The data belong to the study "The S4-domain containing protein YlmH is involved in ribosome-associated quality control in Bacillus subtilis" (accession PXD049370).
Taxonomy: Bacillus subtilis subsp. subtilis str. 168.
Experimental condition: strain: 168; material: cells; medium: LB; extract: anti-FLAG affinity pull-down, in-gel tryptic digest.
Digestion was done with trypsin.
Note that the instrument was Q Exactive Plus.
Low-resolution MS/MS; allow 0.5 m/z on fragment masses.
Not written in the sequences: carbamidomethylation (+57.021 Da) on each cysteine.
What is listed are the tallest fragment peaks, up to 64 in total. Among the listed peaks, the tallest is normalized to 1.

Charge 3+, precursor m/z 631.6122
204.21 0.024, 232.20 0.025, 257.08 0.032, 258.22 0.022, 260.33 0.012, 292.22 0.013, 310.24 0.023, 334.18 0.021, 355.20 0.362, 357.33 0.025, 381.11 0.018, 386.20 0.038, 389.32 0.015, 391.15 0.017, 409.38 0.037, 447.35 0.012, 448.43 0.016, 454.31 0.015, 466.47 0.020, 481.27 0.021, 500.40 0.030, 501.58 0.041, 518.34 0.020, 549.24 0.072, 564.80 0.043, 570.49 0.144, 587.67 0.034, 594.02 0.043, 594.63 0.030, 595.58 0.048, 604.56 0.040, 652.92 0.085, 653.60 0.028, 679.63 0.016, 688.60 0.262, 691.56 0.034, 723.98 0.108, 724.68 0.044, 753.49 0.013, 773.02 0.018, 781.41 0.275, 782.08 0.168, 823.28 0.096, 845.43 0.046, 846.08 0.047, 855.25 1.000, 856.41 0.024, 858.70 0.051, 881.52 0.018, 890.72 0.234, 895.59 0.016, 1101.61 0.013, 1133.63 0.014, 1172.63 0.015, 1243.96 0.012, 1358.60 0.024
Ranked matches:
1. LAM(ox)DAASSEFYN(deam)KEDGK: 95%
Chemical formula: C80H121N19O32S
Mass error: +0.1 ppm
Matched intensity: 58%
Cleavages seen: 8 of 16
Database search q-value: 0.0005
Ion assignments: {"855.25": "y15++", "781.41": "y14++", "688.60": "y12++", "890.72": "y16++", "570.49": "y15+++", "723.98": "y13++", "652.92": "y11++", "845.43": "b15++", "594.02": "y16+++", "501.58": "y8++", "1358.60": "y12-NH3", "204.21": "y2"}